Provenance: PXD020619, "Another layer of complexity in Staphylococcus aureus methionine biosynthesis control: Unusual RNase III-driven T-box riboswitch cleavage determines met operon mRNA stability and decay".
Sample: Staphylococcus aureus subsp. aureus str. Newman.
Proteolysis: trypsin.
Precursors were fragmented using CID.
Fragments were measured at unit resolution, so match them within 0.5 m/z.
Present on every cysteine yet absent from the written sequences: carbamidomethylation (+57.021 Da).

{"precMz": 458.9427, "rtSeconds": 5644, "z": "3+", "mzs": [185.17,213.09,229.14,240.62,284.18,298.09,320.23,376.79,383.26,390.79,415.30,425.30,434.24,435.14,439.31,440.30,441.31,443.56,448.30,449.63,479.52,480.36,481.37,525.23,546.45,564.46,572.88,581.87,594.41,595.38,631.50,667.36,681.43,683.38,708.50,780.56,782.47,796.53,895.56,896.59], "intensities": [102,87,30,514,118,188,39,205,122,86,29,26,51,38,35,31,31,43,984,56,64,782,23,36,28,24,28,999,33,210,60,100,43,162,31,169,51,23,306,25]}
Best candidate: LVIHGFLDPVVR(+10.01) (very strong, 99%)
Elemental formula: C59[13C]6H105N13[15N]4O15
Theoretical neutral mass: 1373.8059 Da
Error: +0.3 ppm
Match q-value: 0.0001
Protein match: FeS assembly protein SufD (sufD, A0A0H3KFA1)
Protein's organism: Staphylococcus aureus
Order taken from the database: H4-F6
Peak labels:
m/z 185.17: y1 +R(+10.01)
m/z 284.18: y2 +V
m/z 383.26: y3 +V
m/z 480.36: y4 +P
m/z 240.62: y4²⁺
m/z 595.38: y5 +D
m/z 708.50: y6 +L
m/z 525.23: y9²⁺ +HGF
m/z 581.87: y10²⁺ +I
m/z 631.50: y11²⁺ +V
m/z 213.09: b2 +LV
m/z 667.36: b6
m/z 780.56: b7 +L
m/z 390.79: b7²⁺
m/z 895.56: b8 +D
m/z 448.30: b8²⁺
m/z 546.45: b10²⁺ +PV
m/z 572.88: y10-H2O²⁺
m/z 439.31: b8-H2O²⁺
m/z 481.37: y4+i
m/z 896.59: b8+i